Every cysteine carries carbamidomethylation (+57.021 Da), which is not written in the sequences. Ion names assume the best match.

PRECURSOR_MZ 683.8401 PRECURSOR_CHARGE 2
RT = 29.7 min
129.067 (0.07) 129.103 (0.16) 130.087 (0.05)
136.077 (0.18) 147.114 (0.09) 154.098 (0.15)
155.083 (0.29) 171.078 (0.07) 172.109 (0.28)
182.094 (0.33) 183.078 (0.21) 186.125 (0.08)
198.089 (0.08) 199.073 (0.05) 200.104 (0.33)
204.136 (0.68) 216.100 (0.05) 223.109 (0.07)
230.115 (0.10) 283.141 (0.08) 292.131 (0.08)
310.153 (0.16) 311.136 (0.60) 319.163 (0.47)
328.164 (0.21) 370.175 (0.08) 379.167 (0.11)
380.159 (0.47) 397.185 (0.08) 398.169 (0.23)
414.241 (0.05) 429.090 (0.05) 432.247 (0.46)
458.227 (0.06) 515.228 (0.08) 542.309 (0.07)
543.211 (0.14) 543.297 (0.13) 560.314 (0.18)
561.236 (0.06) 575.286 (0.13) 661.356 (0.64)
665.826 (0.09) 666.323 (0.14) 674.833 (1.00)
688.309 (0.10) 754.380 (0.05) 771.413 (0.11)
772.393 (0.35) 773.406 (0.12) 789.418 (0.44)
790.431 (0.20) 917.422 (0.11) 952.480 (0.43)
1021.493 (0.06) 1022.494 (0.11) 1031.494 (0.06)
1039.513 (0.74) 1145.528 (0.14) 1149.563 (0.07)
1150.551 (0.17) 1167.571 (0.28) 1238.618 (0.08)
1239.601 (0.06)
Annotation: 147.114 = y(1) +K | 204.136 = y(2) +G | 319.163 = y(3) +N(deam) | 432.247 = y(4) +L | 661.356 = y(6) +TQ | 789.418 = y(7) +Q | 952.480 = y(8) +Y | 1039.513 = y(9) +S | 1167.571 = y(10) +Q | 1238.618 = y(11) +A | 200.104 = b(2) +QA | 328.164 = b(3) +Q | 129.103 = y(1)-18 | 130.087 = y(1)-17 | 186.125 = y(2)-18 | 414.241 = y(4)-18 | 772.393 = y(7)-17 | 1021.493 = y(9)-18 | 1022.494 = y(9)-17 | 1149.563 = y(10)-18 | 1150.551 = y(10)-17 | 575.286 = y(10)-18(2+) | 182.094 = b(2)-18 | 183.078 = b(2)-17 | 310.153 = b(3)-18 | 311.136 = b(3)-17 | 397.185 = b(4)-18 | 398.169 = b(4)-17 | 561.236 = b(5)-17 | 688.309 = b(6)-18 | 917.422 = b(8)-18 | 1031.494 = b(9)-17 | 1145.528 = b(10)-18 | 172.109 = a(2) | 674.833 = p-18(2+) | 198.089 = internal QS-18 | 216.100 = internal QS | 230.115 = internal QT | 292.131 = internal YQ | 379.167 = internal QSY | 458.227 = internal TQLN(deam) | 136.077 = imm. Y
ID: QAQSYQTQLN(deam)GK (99%)
Modifications: deamidation on N10; Chemical formula: C57H91N17O22; Calculated monoisotopic mass: 1365.6525 Da; Mass error: +9.6 ppm; Cleavages seen: 10 of 11; Source protein: Deuterosome assembly protein 1 (DEUP1, Q05D60); Protein's organism: Homo sapiens; Order not fixed by the main ion series: T7-Q8

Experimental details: The sample was taken from Homo sapiens. Enzymatic digestion was performed using trypsin. The technique used to fragment the peptides was HCD.